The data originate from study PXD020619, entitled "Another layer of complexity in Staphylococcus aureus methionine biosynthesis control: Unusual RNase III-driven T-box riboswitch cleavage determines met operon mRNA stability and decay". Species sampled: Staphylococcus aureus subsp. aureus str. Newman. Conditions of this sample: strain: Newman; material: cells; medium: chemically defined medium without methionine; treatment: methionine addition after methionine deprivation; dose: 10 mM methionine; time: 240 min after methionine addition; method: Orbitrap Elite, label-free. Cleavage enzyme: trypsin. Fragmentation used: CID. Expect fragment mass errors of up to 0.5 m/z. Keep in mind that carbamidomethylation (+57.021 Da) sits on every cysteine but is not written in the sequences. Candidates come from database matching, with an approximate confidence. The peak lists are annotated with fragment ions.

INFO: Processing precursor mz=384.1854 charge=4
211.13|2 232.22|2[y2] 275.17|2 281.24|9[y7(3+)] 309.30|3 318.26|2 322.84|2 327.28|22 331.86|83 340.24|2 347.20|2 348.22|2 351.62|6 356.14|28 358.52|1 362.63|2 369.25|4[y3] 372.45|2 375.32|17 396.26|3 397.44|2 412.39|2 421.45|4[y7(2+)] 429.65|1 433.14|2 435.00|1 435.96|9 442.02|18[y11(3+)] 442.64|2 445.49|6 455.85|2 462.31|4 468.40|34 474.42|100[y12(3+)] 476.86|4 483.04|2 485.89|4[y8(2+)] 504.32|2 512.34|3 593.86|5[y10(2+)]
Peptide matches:
* LPHSEESHTFHGR 99%
Mods: none
Theoretical neutral mass: 1532.7120 Da
Mass error: +0.3 ppm
Bond coverage: 7 of 12
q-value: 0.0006
Taxon: Staphylococcus aureus
Observed mass: 1532.712 Da
Residues the ladder does not order: S4-E5, S7-F10, G12-R13